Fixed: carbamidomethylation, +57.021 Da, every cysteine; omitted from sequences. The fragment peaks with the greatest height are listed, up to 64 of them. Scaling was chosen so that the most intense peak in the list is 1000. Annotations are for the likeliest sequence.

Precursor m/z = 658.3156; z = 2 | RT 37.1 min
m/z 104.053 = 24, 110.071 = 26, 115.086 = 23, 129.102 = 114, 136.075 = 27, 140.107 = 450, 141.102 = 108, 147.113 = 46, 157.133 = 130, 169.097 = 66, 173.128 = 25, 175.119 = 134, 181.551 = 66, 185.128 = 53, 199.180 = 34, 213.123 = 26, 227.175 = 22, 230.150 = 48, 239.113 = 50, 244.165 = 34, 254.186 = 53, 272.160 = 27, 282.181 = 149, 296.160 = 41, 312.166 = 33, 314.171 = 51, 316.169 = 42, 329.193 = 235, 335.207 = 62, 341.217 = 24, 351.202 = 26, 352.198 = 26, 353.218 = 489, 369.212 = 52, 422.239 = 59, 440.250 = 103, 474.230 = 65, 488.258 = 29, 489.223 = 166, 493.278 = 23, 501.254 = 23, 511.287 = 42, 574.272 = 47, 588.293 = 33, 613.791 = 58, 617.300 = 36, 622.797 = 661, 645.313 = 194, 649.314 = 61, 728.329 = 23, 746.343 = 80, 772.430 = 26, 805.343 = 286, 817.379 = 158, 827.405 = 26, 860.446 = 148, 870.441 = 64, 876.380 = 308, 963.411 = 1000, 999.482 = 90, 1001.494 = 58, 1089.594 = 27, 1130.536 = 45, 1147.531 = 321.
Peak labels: {"175.119": "y1", "329.193": "y3", "489.223": "y4", "588.293": "y5", "645.313": "y6", "805.343": "y7", "876.380": "y8", "963.411": "y9", "1147.531": "y10", "574.272": "y10²⁺", "622.797": "y11²⁺", "169.097": "b2", "353.218": "b3", "440.250": "b4", "511.287": "b5", "827.405": "b8", "312.166": "y3-NH3", "613.791": "y11-H2O²⁺", "335.207": "b3-H2O", "422.239": "b4-H2O", "493.278": "b5-H2O", "141.102": "a2", "649.314": "precursor-H2O²⁺", "244.165": "internal-K[Propionyl]S-CO", "254.186": "internal-PK[Propionyl]-CO", "272.160": "internal-K[Propionyl]S", "282.181": "internal-PK[Propionyl]", "351.202": "internal-PK[Propionyl]S-H2O", "369.212": "internal-PK[Propionyl]S"}
Assignment: APK[Propionyl]SACGVCPGR (fairly confident, 90%)
Theoretical neutral mass: 1314.6173 Da | Share of listed intensity explained: 69% | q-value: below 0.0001 | Observed mass: 1314.617 Da | Order not fixed by the main ion series: P10-G11

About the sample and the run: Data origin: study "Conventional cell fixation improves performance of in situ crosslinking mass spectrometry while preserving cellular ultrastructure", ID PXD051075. Species listed for the study: Escherichia coli and Homo sapiens. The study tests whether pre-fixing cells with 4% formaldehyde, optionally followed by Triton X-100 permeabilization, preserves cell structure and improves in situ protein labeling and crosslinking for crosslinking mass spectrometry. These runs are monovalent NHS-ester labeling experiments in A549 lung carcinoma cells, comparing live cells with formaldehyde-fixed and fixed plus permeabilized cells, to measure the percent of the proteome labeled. Recorded for this sample: strain: A549; material: cells; treatment: 4% formaldehyde fixation; dose: 1 mM labeling reagent; time: 30 min labeling; medium: Ham's F-12K with 10% FBS. Protein cleavage by trypsin. The instrument was Orbitrap Eclipse, and the fragmentation method was HCD.